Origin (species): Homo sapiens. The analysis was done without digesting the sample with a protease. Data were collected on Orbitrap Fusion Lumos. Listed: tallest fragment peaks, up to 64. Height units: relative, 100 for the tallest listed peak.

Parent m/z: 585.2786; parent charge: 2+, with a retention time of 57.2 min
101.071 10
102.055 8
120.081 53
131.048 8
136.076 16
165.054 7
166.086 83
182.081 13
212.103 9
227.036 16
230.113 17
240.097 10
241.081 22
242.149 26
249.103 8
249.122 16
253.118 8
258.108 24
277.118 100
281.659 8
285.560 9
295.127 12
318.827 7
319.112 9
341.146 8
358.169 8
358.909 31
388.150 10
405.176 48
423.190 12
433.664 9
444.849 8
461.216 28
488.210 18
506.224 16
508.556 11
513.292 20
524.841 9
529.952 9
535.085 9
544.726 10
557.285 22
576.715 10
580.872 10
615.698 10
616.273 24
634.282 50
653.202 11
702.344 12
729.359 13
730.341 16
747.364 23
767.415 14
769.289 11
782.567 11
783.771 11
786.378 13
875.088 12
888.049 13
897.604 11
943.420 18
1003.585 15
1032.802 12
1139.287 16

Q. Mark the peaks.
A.
101.071 Q immonium
102.055 E immonium
120.081 F immonium
166.086 y1
212.103 int QT-18
230.113 int QT
240.097 int EQ-18
242.149 int QI
249.122 a2
258.108 int EQ
277.118 b2
295.127 y2
358.169 int QTQ
388.150 b3-17
405.176 b3
423.190 y3
488.210 b4-18
506.224 b4
616.273 b5-18
634.282 b5
729.359 b6-18
730.341 b6-17
747.364 b6

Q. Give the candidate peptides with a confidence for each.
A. FEQTQIQEF
Certainty: 99%

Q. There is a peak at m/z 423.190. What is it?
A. m/z: 423.190 | Ion: y3 | Description: the last 3 residues (QEF), charge 1+